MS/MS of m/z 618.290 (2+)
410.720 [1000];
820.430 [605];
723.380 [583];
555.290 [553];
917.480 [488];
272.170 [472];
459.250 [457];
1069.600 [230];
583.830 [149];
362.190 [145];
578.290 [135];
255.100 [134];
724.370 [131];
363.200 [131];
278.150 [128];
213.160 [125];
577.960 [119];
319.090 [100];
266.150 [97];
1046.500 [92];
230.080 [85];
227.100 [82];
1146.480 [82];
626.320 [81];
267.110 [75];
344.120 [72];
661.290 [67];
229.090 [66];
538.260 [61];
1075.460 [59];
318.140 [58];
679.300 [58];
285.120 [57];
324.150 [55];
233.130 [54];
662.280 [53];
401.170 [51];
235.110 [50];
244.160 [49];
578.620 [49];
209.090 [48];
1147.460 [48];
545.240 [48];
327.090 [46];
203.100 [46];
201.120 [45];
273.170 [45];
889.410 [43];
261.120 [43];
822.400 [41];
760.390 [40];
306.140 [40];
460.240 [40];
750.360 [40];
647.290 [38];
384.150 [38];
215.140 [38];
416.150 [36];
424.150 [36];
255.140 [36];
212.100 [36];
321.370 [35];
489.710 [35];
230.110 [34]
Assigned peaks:
y_5: 555.29
y_5^2: 278.15
y_6 +A: 626.32
y_7 +P: 723.38
y_7^2: 362.19
y_8 +P: 820.43
y_8^2: 410.72
y_9 +P: 917.48
y_9^2: 459.25
b_2 +[Acetyl]-M[Oxidation]E: 319.09
b_3 +P: 416.15
y_5-NH3: 538.26
b_2-CH4SO: 255.10
int PPA: 266.15
Sequences that fit:
1) [Acetyl]-M[Oxidation]EPPPAPGPER (prob. 0.98)
Molecular formula: C53H82N14O18S | Protein: Lipid droplet-regulating VLDL assembly factor AUP1 (Aup1, A1L134) | Neutral mass: 1234.565 Da | Order not fixed by the main ion series: M1-E2, P7-R11

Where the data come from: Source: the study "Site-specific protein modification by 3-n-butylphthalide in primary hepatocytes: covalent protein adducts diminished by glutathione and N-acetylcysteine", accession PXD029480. Sample from Rattus norvegicus. Proteins were proteolysed with trypsin. Mass spectrometer: Q Exactive HF-X.